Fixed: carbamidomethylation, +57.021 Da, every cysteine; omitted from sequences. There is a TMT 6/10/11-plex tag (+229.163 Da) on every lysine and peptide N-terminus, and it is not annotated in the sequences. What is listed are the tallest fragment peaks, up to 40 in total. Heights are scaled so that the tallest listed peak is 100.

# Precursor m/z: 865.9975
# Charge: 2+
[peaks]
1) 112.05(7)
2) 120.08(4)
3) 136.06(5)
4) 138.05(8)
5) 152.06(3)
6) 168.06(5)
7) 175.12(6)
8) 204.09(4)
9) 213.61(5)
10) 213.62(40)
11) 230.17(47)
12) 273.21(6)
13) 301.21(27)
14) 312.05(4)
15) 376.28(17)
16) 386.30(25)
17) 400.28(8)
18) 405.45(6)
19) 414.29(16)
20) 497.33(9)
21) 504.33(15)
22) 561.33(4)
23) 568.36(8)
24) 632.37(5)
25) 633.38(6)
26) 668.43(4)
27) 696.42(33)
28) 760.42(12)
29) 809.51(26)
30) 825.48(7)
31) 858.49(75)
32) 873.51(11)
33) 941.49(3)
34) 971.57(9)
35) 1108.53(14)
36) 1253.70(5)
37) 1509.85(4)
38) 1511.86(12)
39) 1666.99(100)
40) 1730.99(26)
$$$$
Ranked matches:
#1 AIM(+15.99)AQLPQEQK (near certain)
Mods: oxidation on M3
Precursor mass error: +0.1 ppm
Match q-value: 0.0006
Source protein: Catenin alpha-1 (CTNNA1, P35221)
Residues: 671-681
Neutral mass: 1729.980 Da
Order not shown by the fragments: P7-Q8
Interpreted peaks:
376.28: y1+
504.33: y2+
633.38: y3+
858.49: y5+
971.57: y6+
301.21: b1+
414.29: b2+
561.33: b3+
632.37: b4+
760.42: b5+
873.51: b6+
1253.70: y9-CH4SO+
497.33: b3-CH4SO+
568.36: b4-CH4SO+
696.42: b5-CH4SO+
809.51: b6-CH4SO+
273.21: a1+
386.30: a2+
1730.99: prec+
230.17: tag ion

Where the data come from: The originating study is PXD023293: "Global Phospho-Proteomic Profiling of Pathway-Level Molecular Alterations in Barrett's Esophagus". The sample was sourced from Homo sapiens. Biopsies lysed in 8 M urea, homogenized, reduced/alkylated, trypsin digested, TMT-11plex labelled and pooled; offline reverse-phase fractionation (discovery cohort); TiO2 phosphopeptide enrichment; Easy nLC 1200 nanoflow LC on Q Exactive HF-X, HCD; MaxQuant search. Experimental condition: material: esophageal biopsy; multiplexed: Barrett's esophagus, paired adjacent normal and non-Barrett's control biopsies. Proteins were digested with trypsin. Acquisition instrument: Q Exactive HF-X. Charge deconvolution was applied to those fragments whose charge was readable.